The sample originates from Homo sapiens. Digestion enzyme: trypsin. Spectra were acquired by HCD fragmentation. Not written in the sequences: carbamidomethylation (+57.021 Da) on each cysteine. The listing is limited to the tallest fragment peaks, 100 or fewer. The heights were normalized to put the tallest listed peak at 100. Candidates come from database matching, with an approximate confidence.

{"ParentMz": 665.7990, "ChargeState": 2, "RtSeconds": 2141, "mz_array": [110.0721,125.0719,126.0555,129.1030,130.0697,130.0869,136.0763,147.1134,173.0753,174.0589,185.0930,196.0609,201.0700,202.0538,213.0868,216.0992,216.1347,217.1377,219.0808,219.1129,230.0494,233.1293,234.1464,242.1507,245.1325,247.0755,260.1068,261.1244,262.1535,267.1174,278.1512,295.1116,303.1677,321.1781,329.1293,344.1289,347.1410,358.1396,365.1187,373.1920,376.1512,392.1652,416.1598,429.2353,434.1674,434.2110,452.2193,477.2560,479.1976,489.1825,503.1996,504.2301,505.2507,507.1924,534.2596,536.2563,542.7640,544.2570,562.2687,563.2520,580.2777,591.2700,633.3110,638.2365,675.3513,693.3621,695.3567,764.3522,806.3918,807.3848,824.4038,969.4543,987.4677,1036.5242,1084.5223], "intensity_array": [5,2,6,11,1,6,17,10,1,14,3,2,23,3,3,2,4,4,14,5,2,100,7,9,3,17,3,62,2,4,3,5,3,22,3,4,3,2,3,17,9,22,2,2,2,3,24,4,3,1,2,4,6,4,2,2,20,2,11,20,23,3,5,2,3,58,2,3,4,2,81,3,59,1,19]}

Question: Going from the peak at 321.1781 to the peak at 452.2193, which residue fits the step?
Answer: Gap 131.0412: methionine (M), residue mass 131.0405.

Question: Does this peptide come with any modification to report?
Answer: No, none.

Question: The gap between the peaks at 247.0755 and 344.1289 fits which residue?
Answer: Peak-to-peak difference 97.0534; matches proline (P), residue mass 97.0528.

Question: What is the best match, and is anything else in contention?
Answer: MDPYMIQMSSK (confidence 0.99)

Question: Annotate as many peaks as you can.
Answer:
y_1-H2O 129.1030
y_1-NH3 130.0869
immonium Y 136.0763
y_1 147.1134
DP-CO internal 185.0930
DP internal 213.0868
y_2-H2O 216.1347
MI-CO internal 217.1377
a_2 219.0808
PY-CO internal 233.1293
y_2 234.1464
IQ internal 242.1507
MI internal 245.1325
b_2 247.0755
QM internal 260.1068
PY internal 261.1244
YM-CO internal 267.1174
YM internal 295.1116
y_3-H2O 303.1677
y_3 321.1781
QMS-H2O internal 329.1293
b_3 344.1289
QMS internal 347.1410
MIQ internal 373.1920
DPY internal 376.1512
PYM internal 392.1652
y_4-H2O 434.2110
y_4 452.2193
a_4 479.1976
b_4-H2O 489.1825
MIQM internal 504.2301
PYMI internal 505.2507
b_4 507.1924
YMIQ internal 536.2563
y_9^2 542.7640
y_5-H2O 562.2687
y_5-NH3 563.2520
y_5 580.2777
y_10-H2O^2 591.2700
PYMIQ internal 633.3110
b_5 638.2365
y_6-H2O 675.3513
y_6 693.3621
PYMIQM internal 764.3522
y_7-H2O 806.3918
y_7-NH3 807.3848
y_7 824.4038
y_8-H2O 969.4543
y_8 987.4677
y_9 1084.5223

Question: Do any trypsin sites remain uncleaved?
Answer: Count: 0.

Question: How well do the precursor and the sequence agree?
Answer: The deviation from the calculated m/z of 665.7956 is +5.1 ppm.

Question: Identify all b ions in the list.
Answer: b2, b3, b4 and b5.

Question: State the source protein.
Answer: Tyrosine aminotransferase (TAT, P17735), residues 1 to 11.